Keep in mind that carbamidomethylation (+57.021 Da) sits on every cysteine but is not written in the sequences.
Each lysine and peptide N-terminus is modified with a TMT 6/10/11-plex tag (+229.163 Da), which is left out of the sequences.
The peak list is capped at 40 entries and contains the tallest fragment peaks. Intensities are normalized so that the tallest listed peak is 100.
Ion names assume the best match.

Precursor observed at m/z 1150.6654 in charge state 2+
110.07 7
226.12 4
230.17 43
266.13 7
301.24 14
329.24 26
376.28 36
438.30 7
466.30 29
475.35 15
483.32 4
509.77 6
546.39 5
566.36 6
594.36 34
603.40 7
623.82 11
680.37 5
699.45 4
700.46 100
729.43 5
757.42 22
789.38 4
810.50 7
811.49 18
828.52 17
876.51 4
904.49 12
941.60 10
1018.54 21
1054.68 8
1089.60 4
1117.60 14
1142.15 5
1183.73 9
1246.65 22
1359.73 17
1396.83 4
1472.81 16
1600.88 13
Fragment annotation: y1 (376.28) | y2 (475.35) | y3 (546.39) | y4 (603.40) | y5 (700.46) | y6 (828.52) | y7 (941.60) | y8 (1054.68) | y9 (1183.73) | y11 (1396.83) | b1 (329.24) | b2 (466.30) | b3 (594.36) | b4 (757.42) | b5 (904.49) | b6 (1018.54) | b7 (1117.60) | b8 (1246.65) | b8++ (623.82) | b9 (1359.73) | b9++ (680.37) | b10 (1472.81) | b11 (1600.88) | y6-NH3 (811.49) | a1 (301.24) | a2 (438.30) | a3 (566.36) | a4 (729.43) | a7 (1089.60) | precursor-NH3++ (1142.15) | QP internal (226.12) | HQ internal (266.13) | imm(H) (110.07) | whole tag (230.17)
Call: VHQYFNVELIQPGAVK
Match probability: 99%
Could also be: nothing close
Monoisotopic mass: 2299.3094 Da
Matched intensity: 95%
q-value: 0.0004
Organism: Homo sapiens
Order not shown by the fragments: none

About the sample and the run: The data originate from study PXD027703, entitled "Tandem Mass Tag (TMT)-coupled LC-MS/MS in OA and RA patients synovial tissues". Taxonomy: Homo sapiens. Sample details: run type: fraction series; material: synovial tissue; mixed groups: rheumatoid arthritis pools and osteoarthritis pools; extract: high pH reversed-phase peptide fraction. Proteins were digested with trypsin. Peptides were fragmented with HCD and the spectra were recorded on Q Exactive.